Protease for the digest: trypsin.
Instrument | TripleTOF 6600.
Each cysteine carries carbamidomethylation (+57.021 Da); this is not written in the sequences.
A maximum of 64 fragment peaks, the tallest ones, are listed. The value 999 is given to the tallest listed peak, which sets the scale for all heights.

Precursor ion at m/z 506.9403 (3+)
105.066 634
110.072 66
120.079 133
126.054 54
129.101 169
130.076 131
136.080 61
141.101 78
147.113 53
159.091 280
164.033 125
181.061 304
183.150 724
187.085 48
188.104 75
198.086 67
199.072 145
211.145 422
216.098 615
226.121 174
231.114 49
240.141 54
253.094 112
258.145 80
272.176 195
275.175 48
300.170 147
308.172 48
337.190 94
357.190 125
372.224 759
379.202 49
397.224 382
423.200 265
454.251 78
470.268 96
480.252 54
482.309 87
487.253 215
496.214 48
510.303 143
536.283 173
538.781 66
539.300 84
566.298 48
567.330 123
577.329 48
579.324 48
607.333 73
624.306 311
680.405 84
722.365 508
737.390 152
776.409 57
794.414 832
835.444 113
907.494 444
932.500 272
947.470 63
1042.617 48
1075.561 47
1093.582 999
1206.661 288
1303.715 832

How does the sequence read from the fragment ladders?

The precursor's neutral mass is 1517.799 Da, given m/z 506.9403 and charge 3+.

Reading from the C-terminal end, the y series starts at water plus a proton (19.018):
y1 147.113: +128.095 = K
y2 275.175: +128.062 = Q
y3 372.224: +97.049 = P
y4 487.253: +115.029 = D
y5 624.306: +137.053 = H
y6 737.390: +113.084 = L/I
y7 794.414: +57.024 = G
y8 907.494: +113.080 = L/I
y9 1093.582: +186.088 = W
y10 1206.661: +113.079 = L/I
y11 1303.715: +97.054 = P
Subtract the last y ion from the whole peptide (MH+): 215.09 = tentatively N + T, or Q + S, order unknown

So far the sequence reads [215.09]PLWLGLHDPQK, with masses in place of the unread parts. L stands for leucine or isoleucine, which have the same mass.

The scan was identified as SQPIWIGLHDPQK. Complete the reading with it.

Gap 215.09 -> SQ (215.091)
The peptide's calculated mass is 1517.799 Da.

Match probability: 99%
Peak assignments: 110.072 is H immonium; 129.101 is y1-18; 147.113 is y1; 159.091 is W immonium; 183.150 is int. PI-28; 188.104 is a2; 198.086 is b2-18; 199.072 is b2-17; 211.145 is int. PI; 216.098 is b2; 253.094 is int. HD; 258.145 is y2-17; 272.176 is int. IW-28; 275.175 is y2; 300.170 is int. IW; 308.172 is int. GLH; 357.190 is int. WIG; 372.224 is y3; 397.224 is int. PIW; 423.200 is int. GLHD; 454.251 is y8^2+; 487.253 is y4; 510.303 is int. PIWI; 538.781 is y9-17^2+; 567.330 is int. PIWIG; 624.306 is y5; 737.390 is y6; 776.409 is y7-18; 794.414 is y7; 907.494 is y8; 1075.561 is y9-18; 1093.582 is y9; 1206.661 is y10; 1303.715 is y11